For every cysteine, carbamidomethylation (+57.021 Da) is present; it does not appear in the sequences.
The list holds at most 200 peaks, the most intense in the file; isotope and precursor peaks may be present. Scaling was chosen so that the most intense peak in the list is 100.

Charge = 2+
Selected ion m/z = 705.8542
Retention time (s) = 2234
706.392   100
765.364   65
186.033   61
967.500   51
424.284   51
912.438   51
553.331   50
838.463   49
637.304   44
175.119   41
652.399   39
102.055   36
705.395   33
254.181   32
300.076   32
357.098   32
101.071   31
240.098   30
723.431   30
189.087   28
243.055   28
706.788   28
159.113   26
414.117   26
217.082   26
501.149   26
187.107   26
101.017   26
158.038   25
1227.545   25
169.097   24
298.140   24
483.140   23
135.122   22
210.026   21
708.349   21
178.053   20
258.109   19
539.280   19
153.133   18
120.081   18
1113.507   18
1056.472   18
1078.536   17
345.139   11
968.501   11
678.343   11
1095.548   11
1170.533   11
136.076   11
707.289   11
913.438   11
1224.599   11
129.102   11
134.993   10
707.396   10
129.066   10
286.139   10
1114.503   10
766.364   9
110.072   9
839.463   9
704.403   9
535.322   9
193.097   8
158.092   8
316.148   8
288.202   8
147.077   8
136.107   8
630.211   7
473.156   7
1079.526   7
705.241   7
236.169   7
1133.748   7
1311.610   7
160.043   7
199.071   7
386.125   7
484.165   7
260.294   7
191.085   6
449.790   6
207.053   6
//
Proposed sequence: VSEQEDAVEGLTK[+6.0201]
Posterior probability: 99%
Mods: a heavy SILAC label on K13 | Explained intensity: 36% | Cleavages seen: 10 of 12 | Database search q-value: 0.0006 | Order taken from the database: V1-S2, G10-L11
Assigned peaks: 101.071 [imm(Q)], 102.055 [imm(E)], 135.122 [y1-H2O], 136.107 [y1-NH3], 153.133 [y1], 159.113 [a2], 169.097 [b2-H2O], 187.107 [b2], 236.169 [y2-H2O], 254.181 [y2], 286.139 [internal DAV], 298.140 [b3-H2O], 316.148 [b3], 345.139 [internal SEQ], 424.284 [y4], 535.322 [y5-H2O], 539.280 [y10-H2O 2+], 553.331 [y5], 652.399 [y6], 723.431 [y7], 838.463 [y8], 839.463 [y8 iso1], 967.500 [y9], 968.501 [y9 iso1], 1078.536 [y10-NH3], 1095.548 [y10], 1224.599 [y11]

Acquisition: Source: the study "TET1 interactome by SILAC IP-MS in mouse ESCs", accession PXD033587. Sample organism: Mus musculus. Sample conditions: material: embryonic stem cells; silac mix: Tet1 FLAG IP (light) vs empty vector IP (heavy). Proteolysis was carried out with trypsin. Precursors were fragmented using HCD; instrument: LTQ Orbitrap Velos.